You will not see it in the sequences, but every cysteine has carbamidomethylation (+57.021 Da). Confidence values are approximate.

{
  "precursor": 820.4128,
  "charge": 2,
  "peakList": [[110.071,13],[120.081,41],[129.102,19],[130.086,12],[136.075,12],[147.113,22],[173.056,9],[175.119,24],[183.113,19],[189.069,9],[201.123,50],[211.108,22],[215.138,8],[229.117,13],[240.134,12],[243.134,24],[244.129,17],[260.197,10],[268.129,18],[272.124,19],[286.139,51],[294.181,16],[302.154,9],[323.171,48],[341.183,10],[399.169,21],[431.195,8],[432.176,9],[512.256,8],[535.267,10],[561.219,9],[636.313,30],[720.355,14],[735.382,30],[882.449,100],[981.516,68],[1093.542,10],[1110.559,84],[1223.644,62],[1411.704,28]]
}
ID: EVGMLEVFVTCLSR
ID confidence: near certain, 99%
Alternative assignments: -
Mods: only the fixed ones
Molecular formula: C71H118N18O22S2
Share of listed intensity explained: 73%
Bonds covered: 10 of 13
Measured neutral mass: 1638.811 Da
Residues the ladder does not order: E1-V2, C11-S13
Fragment ions: 882.449 = y7 | 1110.559 = y9 | 981.516 = y8 | 1223.644 = y10 | 286.139 = b3 | 201.123 = a2 | 120.081 = immonium F | 636.313 = y5 | 735.382 = y6 | 1411.704 = y12 | 175.119 = y1 | 243.134 = int(LE) | 211.108 = b2-H2O | 399.169 = b4-H2O | 268.129 = b3-H2O | 229.117 = b2 | 1093.542 = y9-NH3 | 535.267 = y4 | 189.069 = int(GM) | 302.154 = int(GML) | 512.256 = b5-H2O | 431.195 = int(GMLE) | 215.138 = int(LE-CO)

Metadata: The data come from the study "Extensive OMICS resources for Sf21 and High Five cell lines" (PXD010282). Organisms in this study: Spodoptera frugiperda and Trichoplusia ni. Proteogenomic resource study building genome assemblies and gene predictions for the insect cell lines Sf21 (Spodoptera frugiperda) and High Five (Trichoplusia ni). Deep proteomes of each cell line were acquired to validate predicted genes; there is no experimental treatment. The sample: strain: Sf21; material: cells; extract: tryptic peptides, high pH reversed-phase prefractionated; method: MaxQuant Andromeda peak list, HCD FTMS. Protein digestion was performed with trypsin. These are deconvoluted peaks, so an ion of higher charge, the precursor included, can appear at its 1+ m/z.